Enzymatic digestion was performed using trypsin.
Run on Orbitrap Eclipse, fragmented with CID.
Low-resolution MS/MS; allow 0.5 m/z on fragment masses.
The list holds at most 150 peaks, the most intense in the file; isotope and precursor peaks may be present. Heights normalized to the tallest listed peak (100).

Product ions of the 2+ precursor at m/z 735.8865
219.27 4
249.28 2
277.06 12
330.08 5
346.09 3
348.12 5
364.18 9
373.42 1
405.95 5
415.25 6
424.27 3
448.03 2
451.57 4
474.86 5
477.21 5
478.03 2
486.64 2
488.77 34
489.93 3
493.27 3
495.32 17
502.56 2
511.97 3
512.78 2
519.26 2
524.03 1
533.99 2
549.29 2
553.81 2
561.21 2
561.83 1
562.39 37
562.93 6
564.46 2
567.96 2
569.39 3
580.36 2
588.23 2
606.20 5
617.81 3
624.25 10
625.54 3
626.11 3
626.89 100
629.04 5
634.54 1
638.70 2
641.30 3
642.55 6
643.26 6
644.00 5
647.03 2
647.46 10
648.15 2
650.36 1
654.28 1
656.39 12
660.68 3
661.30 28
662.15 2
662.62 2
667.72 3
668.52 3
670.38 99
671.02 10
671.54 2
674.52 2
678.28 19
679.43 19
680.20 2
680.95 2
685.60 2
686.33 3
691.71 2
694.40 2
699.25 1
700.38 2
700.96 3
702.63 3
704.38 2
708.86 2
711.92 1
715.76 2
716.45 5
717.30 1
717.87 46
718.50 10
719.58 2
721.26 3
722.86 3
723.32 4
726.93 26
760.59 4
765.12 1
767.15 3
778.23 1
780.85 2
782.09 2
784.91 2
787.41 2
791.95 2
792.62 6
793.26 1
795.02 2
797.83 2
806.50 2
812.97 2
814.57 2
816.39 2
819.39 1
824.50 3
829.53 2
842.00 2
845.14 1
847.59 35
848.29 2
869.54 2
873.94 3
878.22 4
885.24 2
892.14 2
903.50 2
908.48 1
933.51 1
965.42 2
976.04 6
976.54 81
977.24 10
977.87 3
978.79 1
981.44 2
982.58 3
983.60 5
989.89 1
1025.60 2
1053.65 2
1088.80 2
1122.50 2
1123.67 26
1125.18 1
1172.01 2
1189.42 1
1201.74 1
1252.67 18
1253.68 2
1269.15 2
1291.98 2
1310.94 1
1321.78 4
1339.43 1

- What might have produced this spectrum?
  - (tmtpro)-DNLSLEFESL [99%]

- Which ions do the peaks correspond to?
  {"219.27": "y2", "495.32": "y4", "624.25": "y5", "824.50": "y7", "647.46": "b3", "847.59": "b5", "976.54": "b6", "1123.67": "b7", "1252.67": "b8", "806.50": "y7-18", "716.45": "b4-18", "1321.78": "b9-18", "726.93": "p-18(2+)", "717.30": "b4-18 13C", "1253.68": "b8 13C"}

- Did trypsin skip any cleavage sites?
  No, none.

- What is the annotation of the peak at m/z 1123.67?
  mz=1123.67; ion=b7; description=the first 7 residues (DNLSLEF), charge 1+

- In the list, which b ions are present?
  b3, b5, b6, b7 and b8.

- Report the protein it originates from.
  Rhodopsin kinase GRK1 (Grk1, Q9WVL4), residues 52 to 61.